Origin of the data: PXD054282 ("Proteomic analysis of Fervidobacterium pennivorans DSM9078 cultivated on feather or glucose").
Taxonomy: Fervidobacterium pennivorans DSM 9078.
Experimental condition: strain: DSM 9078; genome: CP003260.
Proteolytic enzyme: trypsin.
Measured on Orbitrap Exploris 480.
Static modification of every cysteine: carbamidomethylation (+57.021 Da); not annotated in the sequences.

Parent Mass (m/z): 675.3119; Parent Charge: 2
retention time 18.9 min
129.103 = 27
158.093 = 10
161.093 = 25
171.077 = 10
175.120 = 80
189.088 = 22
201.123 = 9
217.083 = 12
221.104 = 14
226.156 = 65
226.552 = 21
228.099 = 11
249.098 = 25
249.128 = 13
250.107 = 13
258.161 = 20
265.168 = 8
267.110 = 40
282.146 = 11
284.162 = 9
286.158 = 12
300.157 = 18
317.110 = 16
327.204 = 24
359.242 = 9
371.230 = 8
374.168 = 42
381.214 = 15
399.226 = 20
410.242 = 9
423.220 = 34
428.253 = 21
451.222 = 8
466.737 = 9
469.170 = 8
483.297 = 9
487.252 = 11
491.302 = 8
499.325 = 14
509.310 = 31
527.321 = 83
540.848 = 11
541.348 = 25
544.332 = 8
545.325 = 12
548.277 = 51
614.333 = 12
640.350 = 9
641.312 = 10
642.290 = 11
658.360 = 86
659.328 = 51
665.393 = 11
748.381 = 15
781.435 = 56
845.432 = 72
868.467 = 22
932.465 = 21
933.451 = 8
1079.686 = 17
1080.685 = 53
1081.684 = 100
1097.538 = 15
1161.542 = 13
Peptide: TSGGDSPGM(+15.99)NAAIR 75% or other 25%
Observed mass: 1348.609 Da
Fragment matches: 158.093 y1-NH3, 161.093 a2, 171.077 b2-H2O, 175.120 y1, 189.088 b2, 228.099 b3-H2O, 317.110 internal SGGD, 359.242 y3, 423.220 y8++, 466.737 y9++, 748.381 y7, 781.435 y8-CH4SO, 845.432 y8, 868.467 y9-CH4SO, 932.465 y9, 1097.538 y12-CH4SO, 1161.542 y12